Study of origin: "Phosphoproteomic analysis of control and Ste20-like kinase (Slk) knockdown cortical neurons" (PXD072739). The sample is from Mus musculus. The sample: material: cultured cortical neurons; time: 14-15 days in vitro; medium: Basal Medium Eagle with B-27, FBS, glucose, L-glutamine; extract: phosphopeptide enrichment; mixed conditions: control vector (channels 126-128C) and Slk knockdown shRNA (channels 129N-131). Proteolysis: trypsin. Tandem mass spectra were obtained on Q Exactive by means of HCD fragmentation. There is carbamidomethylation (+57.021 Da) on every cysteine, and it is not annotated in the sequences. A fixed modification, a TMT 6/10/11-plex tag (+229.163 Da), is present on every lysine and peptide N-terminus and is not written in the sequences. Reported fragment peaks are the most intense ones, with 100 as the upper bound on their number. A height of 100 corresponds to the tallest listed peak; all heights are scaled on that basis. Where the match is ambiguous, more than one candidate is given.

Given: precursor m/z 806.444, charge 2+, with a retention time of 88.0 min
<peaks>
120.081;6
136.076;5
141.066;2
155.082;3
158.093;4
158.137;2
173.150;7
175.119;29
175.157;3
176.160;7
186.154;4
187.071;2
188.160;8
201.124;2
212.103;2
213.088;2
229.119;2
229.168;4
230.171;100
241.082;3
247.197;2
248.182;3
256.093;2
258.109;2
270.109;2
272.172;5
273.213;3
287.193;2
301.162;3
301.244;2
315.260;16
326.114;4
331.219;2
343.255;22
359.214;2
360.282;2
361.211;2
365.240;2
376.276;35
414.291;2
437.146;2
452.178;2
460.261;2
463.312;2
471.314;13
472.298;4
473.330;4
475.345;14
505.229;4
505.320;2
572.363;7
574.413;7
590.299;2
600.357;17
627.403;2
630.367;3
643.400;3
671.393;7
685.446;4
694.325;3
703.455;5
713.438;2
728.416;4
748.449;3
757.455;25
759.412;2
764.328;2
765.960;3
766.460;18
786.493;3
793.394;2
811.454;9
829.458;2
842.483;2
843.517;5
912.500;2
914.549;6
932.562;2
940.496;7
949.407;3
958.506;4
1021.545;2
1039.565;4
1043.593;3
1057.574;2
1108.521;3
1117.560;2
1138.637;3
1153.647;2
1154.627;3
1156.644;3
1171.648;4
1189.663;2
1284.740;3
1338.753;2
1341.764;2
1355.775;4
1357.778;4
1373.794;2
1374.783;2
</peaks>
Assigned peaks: 230.171 = cleaved tag, 258.109 = int(EAG), 315.260 = a(1), 343.255 = b(1), 376.276 = y(1), 471.314 = b(2), 475.345 = y(2), 572.363 = a(3), 574.413 = y(3), 600.357 = b(3), 643.400 = a(4), 671.393 = b(4), 685.446 = y(4)-H2O, 703.455 = y(4), 728.416 = b(5), 757.455 = parent-H3PO4++, 786.493 = y(5)-H3PO4, 811.454 = b(6)-H3PO4, 843.517 = y(6)-H3PO4, 914.549 = y(7)-H3PO4, 940.496 = b(7)-H3PO4, 1039.565 = b(8)-H3PO4, 1043.593 = y(8)-H3PO4, 1138.637 = b(9)-H3PO4, 1171.648 = y(9)-H3PO4
Candidates, best first: {"IQEAGT(ph)EVVK": "99%"}
Cleavages seen: 9 of 9 | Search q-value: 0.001 | From protein: Malate dehydrogenase, mitochondrial (Mdh2, P08249) | Neutral mass: 1610.873 Da